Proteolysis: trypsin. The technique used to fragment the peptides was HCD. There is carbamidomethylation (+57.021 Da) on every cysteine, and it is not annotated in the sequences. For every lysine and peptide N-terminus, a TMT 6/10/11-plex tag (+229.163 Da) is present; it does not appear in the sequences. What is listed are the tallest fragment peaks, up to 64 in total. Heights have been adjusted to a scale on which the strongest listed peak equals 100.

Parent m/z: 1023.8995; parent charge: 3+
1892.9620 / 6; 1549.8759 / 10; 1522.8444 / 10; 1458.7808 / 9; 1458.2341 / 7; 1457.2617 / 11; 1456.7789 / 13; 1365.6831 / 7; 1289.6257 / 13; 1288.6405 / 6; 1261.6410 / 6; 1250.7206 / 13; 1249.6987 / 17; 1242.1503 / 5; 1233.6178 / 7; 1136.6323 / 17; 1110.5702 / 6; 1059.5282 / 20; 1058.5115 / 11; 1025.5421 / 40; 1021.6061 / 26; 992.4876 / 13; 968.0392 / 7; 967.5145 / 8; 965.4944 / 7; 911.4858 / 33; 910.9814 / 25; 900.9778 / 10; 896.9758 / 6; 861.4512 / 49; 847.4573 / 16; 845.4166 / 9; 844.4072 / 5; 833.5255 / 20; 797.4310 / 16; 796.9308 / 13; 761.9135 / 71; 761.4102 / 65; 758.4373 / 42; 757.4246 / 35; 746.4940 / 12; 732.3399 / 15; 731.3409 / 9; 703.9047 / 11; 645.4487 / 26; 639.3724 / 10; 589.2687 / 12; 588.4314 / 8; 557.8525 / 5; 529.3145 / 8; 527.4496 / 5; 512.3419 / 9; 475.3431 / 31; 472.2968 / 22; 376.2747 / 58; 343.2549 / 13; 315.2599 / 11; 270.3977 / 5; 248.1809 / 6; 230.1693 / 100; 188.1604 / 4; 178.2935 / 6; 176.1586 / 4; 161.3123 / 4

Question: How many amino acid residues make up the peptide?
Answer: Its length is 22 residues.

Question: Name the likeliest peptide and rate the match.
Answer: LEGIDKYEDAEVLDSTSTGIVK
Conf.: very strong

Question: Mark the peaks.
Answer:
cleaved tag: 230.1693
a1: 315.2599
b1: 343.2549
y1: 376.2747
b2: 472.2968
y2: 475.3431
b3: 529.3145
b6(2+): 557.8525
y3: 588.4314
b7(2+): 639.3724
y4: 645.4487
b8(2+): 703.9047
y5: 746.4940
b5: 757.4246
b9(2+): 761.4102
b9(2+) 13C: 761.9135
b10(2+): 796.9308
b10(2+) 13C: 797.4310
y6: 833.5255
b11(2+): 861.4512
y15(2+): 896.9758
b12(2+): 910.9814
b12(2+) 13C: 911.4858
b13(2+): 967.5145
y8: 1021.6061
b16-NH3(2+): 1110.5702
y9: 1136.6323
y10: 1249.6987

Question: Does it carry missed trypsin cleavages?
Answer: The chain stayed uncut after K6, which makes 1.

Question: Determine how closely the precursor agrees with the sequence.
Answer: Referenced to the computed m/z of 1023.8985, the error is +0.9 ppm.